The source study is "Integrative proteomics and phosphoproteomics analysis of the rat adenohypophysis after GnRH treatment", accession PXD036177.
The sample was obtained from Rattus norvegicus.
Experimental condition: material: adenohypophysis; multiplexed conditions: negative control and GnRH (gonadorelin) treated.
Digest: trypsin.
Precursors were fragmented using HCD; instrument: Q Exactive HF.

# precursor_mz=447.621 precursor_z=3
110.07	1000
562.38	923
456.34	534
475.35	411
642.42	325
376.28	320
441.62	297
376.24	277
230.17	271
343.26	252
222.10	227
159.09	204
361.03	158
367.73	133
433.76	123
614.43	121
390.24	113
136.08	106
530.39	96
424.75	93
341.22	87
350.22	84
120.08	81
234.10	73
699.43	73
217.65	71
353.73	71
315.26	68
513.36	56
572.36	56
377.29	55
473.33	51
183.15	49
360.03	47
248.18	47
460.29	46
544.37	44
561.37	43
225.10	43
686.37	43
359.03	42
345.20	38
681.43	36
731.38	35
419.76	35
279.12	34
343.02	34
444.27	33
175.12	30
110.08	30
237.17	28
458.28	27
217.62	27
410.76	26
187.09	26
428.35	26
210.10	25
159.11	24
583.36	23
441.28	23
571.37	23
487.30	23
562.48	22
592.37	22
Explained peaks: 110.07: H immonium, 159.09: W immonium, 225.10: HS internal, 230.17: tag ion, 315.26: a_1, 341.22: y_4-H2O²⁺, 343.26: b_1, 350.22: y_4²⁺, 376.28: y_1, 390.24: b_4²⁺, 424.75: b_5-H2O²⁺, 428.35: a_2, 433.76: b_5²⁺, 441.62: parent-H2O³⁺, 456.34: b_2, 475.35: y_2, 544.37: y_3-H2O, 562.38: y_3, 614.43: a_3, 642.42: b_3, 681.43: y_4-H2O, 699.43: y_4
Top hit: (+229.16)-ILWHSVK(+229.16)
Confidence in the match: 0.99
Modified residues: a TMT 6/10/11-plex tag on the N-terminus and a TMT 6/10/11-plex tag on K7
Elemental formula: C59[13C]8H107N13[15N]2O13
Explained intensity: 69%
Bonds covered: 6 of 6
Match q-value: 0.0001
Order taken from the database: none